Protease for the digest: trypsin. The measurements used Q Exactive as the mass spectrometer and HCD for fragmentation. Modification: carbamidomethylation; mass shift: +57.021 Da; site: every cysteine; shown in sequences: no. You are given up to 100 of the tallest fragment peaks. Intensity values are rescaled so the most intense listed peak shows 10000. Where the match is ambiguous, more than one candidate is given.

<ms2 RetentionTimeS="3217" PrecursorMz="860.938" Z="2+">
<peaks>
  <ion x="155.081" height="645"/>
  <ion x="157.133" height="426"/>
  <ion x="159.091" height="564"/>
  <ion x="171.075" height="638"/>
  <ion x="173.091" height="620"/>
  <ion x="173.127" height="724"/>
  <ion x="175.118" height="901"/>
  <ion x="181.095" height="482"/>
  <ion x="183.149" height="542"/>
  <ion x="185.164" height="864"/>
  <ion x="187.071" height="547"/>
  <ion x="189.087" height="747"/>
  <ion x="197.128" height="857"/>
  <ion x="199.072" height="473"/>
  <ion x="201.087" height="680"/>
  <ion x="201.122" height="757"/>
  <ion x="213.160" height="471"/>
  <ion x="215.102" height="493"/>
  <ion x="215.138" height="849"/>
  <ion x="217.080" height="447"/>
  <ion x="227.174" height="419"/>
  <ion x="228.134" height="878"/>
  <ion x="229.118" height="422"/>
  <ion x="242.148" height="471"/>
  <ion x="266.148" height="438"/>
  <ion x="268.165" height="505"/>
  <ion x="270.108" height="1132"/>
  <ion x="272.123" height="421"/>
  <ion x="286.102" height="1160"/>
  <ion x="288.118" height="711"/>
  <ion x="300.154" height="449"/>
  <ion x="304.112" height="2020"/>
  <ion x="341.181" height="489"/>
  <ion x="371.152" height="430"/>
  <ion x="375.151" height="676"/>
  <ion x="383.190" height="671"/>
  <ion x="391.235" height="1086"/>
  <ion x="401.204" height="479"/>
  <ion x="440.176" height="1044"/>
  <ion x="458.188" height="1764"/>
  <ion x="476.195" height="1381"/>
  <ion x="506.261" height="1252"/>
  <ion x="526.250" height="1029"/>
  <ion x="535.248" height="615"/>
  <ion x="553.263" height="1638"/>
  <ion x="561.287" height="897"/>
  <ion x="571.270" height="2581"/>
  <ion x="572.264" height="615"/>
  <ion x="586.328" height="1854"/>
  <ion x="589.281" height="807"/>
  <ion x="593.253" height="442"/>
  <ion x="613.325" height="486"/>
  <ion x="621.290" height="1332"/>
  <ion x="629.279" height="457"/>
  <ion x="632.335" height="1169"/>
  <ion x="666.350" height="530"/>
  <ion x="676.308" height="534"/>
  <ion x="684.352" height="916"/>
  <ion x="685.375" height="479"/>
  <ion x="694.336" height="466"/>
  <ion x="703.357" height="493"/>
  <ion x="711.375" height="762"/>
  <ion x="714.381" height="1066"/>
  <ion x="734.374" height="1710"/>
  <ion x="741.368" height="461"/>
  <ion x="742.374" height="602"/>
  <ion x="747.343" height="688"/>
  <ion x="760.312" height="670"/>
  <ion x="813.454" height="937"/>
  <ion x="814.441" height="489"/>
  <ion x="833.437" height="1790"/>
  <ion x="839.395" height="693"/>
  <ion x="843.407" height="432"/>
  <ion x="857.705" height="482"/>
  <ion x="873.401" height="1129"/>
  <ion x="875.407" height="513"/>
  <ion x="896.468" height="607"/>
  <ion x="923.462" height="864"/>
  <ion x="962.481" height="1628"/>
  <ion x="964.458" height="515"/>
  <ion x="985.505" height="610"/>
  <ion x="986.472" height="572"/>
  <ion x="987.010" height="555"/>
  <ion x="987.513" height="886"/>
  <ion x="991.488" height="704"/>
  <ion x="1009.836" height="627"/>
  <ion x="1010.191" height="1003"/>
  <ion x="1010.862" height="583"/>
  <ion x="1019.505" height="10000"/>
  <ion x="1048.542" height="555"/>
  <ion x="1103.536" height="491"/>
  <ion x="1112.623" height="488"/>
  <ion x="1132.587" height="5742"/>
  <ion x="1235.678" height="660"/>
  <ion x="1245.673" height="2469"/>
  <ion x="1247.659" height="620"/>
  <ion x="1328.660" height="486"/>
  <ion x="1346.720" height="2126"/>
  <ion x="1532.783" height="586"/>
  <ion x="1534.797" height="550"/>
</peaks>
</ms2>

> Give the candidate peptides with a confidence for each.
1. STDATLLGEVLDDMIK 99%

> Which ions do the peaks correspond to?
155.081 is internal AT-H2O, 171.075 is b2-H2O+, 173.091 is internal AT, 185.164 is internal VL-CO, 187.071 is internal DA, 189.087 is b2+, 197.128 is internal TL-H2O, 199.072 is internal TD-H2O, 201.122 is internal EV-CO, 213.160 is internal VL, 215.138 is internal TL, 217.080 is internal TD, 227.174 is internal LL, 229.118 is internal EV, 270.108 is internal TDA-H2O, 286.102 is b3-H2O+, 288.118 is internal TDA, 300.154 is internal LGE, 304.112 is b3+, 375.151 is b4+, 391.235 is y3+, 401.204 is internal DATL, 458.188 is b5-H2O+, 476.195 is b5+, 506.261 is y4+, 561.287 is a6+, 571.270 is b6-H2O+, 589.281 is b6+, 621.290 is y5+, 684.352 is b7-H2O+, 734.374 is y6+, 833.437 is y7+, 962.481 is y8+, 1019.505 is y9+, 1132.587 is y10+, 1245.673 is y11+, 1346.720 is y12+, 1532.783 is y14+

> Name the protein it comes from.
beta-galactosidase (LOC107805179, A0A1S4B787, Nicotiana tabacum), residues 787 to 802.

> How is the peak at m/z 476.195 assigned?
Peak m/z 476.195 -> b5+: the first 5 residues (STDAT), charge 1+.

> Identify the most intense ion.
m/z 1019.505 is assigned as y9+, that is, the last 9 residues (GEVLDDMIK), charge 1+.

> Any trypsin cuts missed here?
No missed sites.